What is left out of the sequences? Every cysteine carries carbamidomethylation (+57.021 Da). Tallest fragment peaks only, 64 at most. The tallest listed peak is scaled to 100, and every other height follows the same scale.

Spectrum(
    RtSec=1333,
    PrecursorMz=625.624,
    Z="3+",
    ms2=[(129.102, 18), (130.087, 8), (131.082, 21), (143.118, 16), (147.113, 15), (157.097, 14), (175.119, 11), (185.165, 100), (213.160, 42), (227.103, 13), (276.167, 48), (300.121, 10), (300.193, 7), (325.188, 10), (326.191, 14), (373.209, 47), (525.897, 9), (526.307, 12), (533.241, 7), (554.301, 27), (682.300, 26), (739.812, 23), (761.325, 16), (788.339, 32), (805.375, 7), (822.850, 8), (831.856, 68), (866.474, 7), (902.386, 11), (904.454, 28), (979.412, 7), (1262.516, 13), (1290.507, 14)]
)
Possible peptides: {"VISPDTTERN[Deamidated]NNCPEK": 0.75, "VISPDTTERNNN[Deamidated]CPEK": 0.10, "VISPDTTERNN[Deamidated]NCPEK": 0.10}
From protein: Collagen alpha-2(VI) chain (COL6A2, P12110)
Location: 25-40
Protein's organism: Homo sapiens
Measured neutral mass: 1873.850 Da
Fragment annotation for the first candidate: y1 = 147.11, y3 = 373.21, y4 = 533.24, y6 = 761.33, y11++ = 682.30, y12++ = 739.81, y13++ = 788.34, y13+++ = 525.90, y14++ = 831.86, b2 = 213.16, b3 = 300.19, y1-H2O = 129.10, y1-NH3 = 130.09, y14-H2O++ = 822.85, a2 = 185.17, int PE = 227.10, int SPD = 300.12

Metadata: Sample origin: Homo sapiens. The peptide ions were fragmented by HCD.